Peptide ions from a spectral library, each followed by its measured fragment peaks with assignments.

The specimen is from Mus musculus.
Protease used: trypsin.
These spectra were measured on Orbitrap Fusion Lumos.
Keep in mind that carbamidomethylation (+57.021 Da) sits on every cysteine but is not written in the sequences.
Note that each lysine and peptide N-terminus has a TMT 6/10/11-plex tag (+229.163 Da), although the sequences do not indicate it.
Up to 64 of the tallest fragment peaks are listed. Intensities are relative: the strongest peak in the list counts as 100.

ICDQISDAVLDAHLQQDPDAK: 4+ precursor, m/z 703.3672
1251.669  6, 1249.659  10, 1248.659  7, 1232.620  3 = b9 iso1, 1231.624  3 = b9, 1177.623  5, 1143.621  5 = y8, 1132.552  5 = b8, 1119.591  6, 1064.538  10,
1061.515  9 = b7, 1030.537  5 = y7, 993.504  3, 990.550  4, 919.511  6, 878.475  12, 859.457  6 = b5, 831.461  3 = a5, 791.451  6, 774.421  5 = y5,
772.438  3, 746.372  39 = b4, 718.376  5 = a4, 675.353  30, 659.394  35 = y4, 635.340  11, 628.388  9, 618.313  28 = b3, 574.305  100, 562.341  11 = y3,
529.320  14, 503.286  9 = b2, 502.320  7, 475.344  3, 459.277  8, 447.314  31 = y2, 437.215  5 = int(LDAH), 431.283  3, 412.276  3, 409.220  3,
376.276  19 = y1, 343.255  17 = b1, 331.219  11, 330.201  5 = y4 2+, 324.131  6 = int(DAH), 322.188  3 = int(AHL), 315.260  7 = a1, 303.223  4, 292.130  3, 288.203  9,
274.104  3 = int(SDA), 248.181  4, 244.093  4, 230.171  43 = whole tag, 213.087  5, 209.104  3, 203.066  3, 188.160  3, 176.160  4, 175.119  7,
173.150  5, 158.093  4, 143.118  3, 136.076  4
Reliability: near certain

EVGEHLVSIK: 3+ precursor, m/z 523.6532
891.587  2, 888.578  3, 887.578  1, 788.546  8 = y5, 781.405  16 = b5, 779.402  1, 753.411  7 = a5, 706.377  1, 675.461  30 = y4, 660.368  2,
657.450  2 = y4-H2O, 644.346  100 = b4, 643.343  2, 636.319  2, 616.351  21 = a4, 576.393  44 = y3, 569.315  4, 558.382  1 = y3-H2O, 557.351  2, 547.284  2,
532.330  1, 531.794  2 = b8-H2O 2+, 530.638  2, 515.304  14 = b3, 505.229  2, 489.361  14 = y2, 463.308  2 = y6 2+, 459.314  6, 458.282  6 = b2, 447.748  4 = b6 2+,
444.266  2, 441.262  2, 433.751  4, 432.257  4, 430.287  1 = a2, 401.272  1, 391.207  60 = b5 2+, 390.705  2, 382.201  4 = b5-H2O 2+, 377.209  17,
376.277  37 = y1, 368.204  5, 360.206  2, 359.250  1 = y1-NH3, 359.214  8 = b1, 345.198  2, 331.219  2 = a1, 319.683  2, 267.109  1 = int(EH), 251.151  2 = int(HL),
249.099  1 = int(EH-H2O), 248.181  4, 230.171  26 = whole tag, 223.156  2 = int(HL-CO), 221.104  2, 188.160  2, 185.165  3, 176.160  2, 175.119  5, 173.150  1,
173.129  1, 158.093  1, 136.076  4, 120.081  3
Reliability: near certain

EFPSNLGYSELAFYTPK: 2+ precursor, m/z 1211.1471
1944.789  13, 1936.648  11, 1589.363  12, 1532.764  12, 1515.407  12, 1449.254  10, 1229.308  13, 1222.265  10, 1076.600  11, 974.510  22 = b7,
917.491  17 = b6, 889.497  16 = a6, 804.408  43 = b5, 750.121  11, 579.223  11, 574.376  14 = y3, 506.282  38 = b2, 495.682  11, 478.287  18 = a2, 473.329  98 = y2,
432.553  9, 412.220  12 = int(PSNL), 376.276  25 = y1, 359.213  91 = b1, 331.218  38 = a1, 298.849  9, 281.125  11, 277.260  10, 269.386  8, 230.170  100 = whole tag,
207.373  11, 166.669  9, 154.460  9, 140.901  9, 136.076  17 = imm. Y, 123.584  9, 120.081  15 = imm. F
Reliability: near certain

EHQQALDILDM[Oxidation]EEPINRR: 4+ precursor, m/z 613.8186
1220.612  10, 1207.613  12, 1094.522  14, 1011.499  13, 979.496  13, 896.461  13 = y7-NH3, 832.415  10, 828.480  18, 823.431  10 = b5, 818.942  12,
811.445  11, 783.418  17, 765.367  10, 734.390  21, 726.878  28, 669.363  45, 655.400  20 = y5, 638.374  34 = y5-NH3, 624.331  34 = b3, 619.362  25,
610.814  42, 610.313  23 = y15 3+, 607.659  11, 583.342  19, 556.281  16, 539.302  10, 530.766  17 = y8 2+, 526.272  20 = b7 2+, 517.759  27 = b7-NH3 2+, 498.766  67 = y8-CH4SO 2+,
496.273  100 = b2, 490.320  19, 479.766  17, 468.278  35 = a2, 415.244  66, 414.743  61, 412.218  26 = b5 2+, 403.703  13 = b5-NH3 2+, 392.725  32 = y6 2+, 389.706  12,
379.252  10, 376.699  56 = b4 2+, 376.277  36, 368.185  15 = b4-NH3 2+, 362.702  33, 359.214  70 = b1, 328.205  17 = y5 2+, 321.183  60, 312.670  56 = b3 2+, 300.688  83,
300.156  10 = int(ALD), 298.672  12, 257.153  29, 248.640  28 = b2 2+, 245.077  10, 234.642  43, 230.171  59 = whole tag, 229.119  24, 201.124  22, 175.119  44 = y1,
149.060  32, 136.076  18, 121.029  16, 120.081  40
Reliability: near certain

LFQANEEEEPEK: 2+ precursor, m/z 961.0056
1743.544  3, 1061.553  4 = b7, 830.412  11, 803.468  4 = b5, 802.417  6, 793.443  3, 731.416  4 = y4, 719.379  8, 710.428  3, 702.353  12,
689.419  7 = b4, 687.388  3, 674.356  6, 618.382  14 = b3, 602.373  19 = y3, 594.271  5, 590.387  4 = a3, 573.309  17, 537.600  3, 523.346  4,
505.320  3 = y2, 499.255  3, 490.322  12 = b2, 462.331  4 = a2, 458.282  6, 451.309  3, 376.277  31 = y1, 359.213  15, 358.973  3, 343.255  18 = b1,
331.219  8, 315.260  10 = a1, 307.004  3, 303.884  4, 248.181  7, 242.370  3, 240.108  3, 230.171  100 = whole tag, 188.160  9, 178.301  13,
176.160  4, 175.119  11, 173.150  4, 159.092  5, 147.009  3, 138.055  4, 136.076  5, 124.966  3, 120.081  3 = imm. F
Reliability: near certain

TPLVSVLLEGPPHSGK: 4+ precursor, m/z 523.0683
939.608  10 = b7, 908.517  7 = y7, 851.495  8 = y6, 826.525  34 = b6, 808.514  12 = b6-H2O, 798.530  6 = a6, 790.433  6, 754.442  84 = y5, 736.432  7 = y5-H2O, 727.457  65 = b5,
709.446  85 = b5-H2O, 699.461  6 = a5, 657.389  46 = y4, 640.424  49 = b4, 639.379  6 = y4-H2O, 632.367  13 = y10 2+, 612.430  6 = a4, 609.350  9, 576.327  21 = y9 2+ iso1, 575.826  19 = y9 2+,
541.356  100 = b3, 520.330  91 = y3, 519.284  15 = y8 2+, 513.361  23 = a3, 510.278  31 = y8-H2O 2+, 502.320  9 = y3-H2O, 472.231  7, 459.314  17, 454.762  42 = y7 2+, 445.757  10 = y7-H2O 2+,
433.298  47 = y2, 426.251  67 = y6 2+, 417.246  8 = y6-H2O 2+, 404.761  7, 384.245  10, 377.725  20 = y5 2+, 376.277  19 = y1, 364.232  6, 355.227  29, 334.191  7,
331.219  58 = b1, 329.199  26 = y4 2+, 320.193  14 = y4-H2O 2+, 303.224  10 = a1, 300.193  7 = int(LVS), 300.156  7 = int(LEG), 287.192  6, 266.114  8, 248.181  8, 243.134  7 = int(LE),
235.119  16 = int(PH), 234.124  6, 230.171  39 = whole tag, 227.176  9 = int(LL), 215.139  7 = int(LE-CO), 212.140  10, 207.125  6 = int(PH-CO), 200.642  23, 199.181  20 = int(LL-CO), 187.108  11 = int(VS),
185.165  6, 169.098  11 = int(VS-H2O), 159.113  16 = int(VS-CO), 155.082  23 = int(GP)
Reliability: near certain